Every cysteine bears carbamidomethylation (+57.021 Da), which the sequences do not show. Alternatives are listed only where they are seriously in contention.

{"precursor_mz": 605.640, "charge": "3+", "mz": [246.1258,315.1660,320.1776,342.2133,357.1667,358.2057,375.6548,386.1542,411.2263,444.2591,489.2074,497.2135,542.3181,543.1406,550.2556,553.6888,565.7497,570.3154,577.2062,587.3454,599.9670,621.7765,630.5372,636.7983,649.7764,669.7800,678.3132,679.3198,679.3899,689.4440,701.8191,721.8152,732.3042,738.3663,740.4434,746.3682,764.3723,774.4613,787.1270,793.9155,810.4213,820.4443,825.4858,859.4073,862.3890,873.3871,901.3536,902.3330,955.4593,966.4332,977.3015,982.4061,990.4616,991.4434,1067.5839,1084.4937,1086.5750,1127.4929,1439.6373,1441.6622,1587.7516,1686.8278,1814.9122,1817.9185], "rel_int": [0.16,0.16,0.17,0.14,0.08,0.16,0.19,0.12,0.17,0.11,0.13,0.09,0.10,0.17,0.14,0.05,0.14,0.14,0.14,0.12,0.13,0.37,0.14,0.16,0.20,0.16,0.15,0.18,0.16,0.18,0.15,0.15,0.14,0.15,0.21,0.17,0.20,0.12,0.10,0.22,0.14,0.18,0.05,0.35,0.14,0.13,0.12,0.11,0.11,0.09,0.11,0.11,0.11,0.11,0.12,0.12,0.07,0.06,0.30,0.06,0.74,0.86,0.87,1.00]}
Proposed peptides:
1) KVNDLCEMHIDTVLK | high
Modified residues: only the fixed ones | Formula: C77H131N21O25S2 | Theoretical neutral mass: 1813.9066 Da | Share of listed intensity explained: 32% | Protein match: Dynein axonemal heavy chain 8 (Dnah8, Q91XQ0) | Protein's organism: Mus musculus | Neutral mass: 1813.898 Da
Annotation:
b3	342.2133
b6-NH3++	357.1667
b5	570.3154
precursor-NH3+++	599.9670
b11++	678.3132
y7	825.4858
b7	859.4073
b9	1127.4929
b12-NH3	1439.6373
y13	1587.7516
y14	1686.8278
precursor	1814.9122

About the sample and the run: The sample was taken from Mus musculus. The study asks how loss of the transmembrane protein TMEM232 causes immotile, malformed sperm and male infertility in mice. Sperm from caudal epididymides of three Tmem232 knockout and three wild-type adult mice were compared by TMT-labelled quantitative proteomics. Sample conditions: material: sperm from caudal epididymis; time: 8 weeks old; multiplexed genotypes: Tmem232 knockout and wild type. Protease: trypsin. For these measurements the instrument was timsTOF Pro. Fragments with a clear isotope pattern were recalculated as singly charged ions.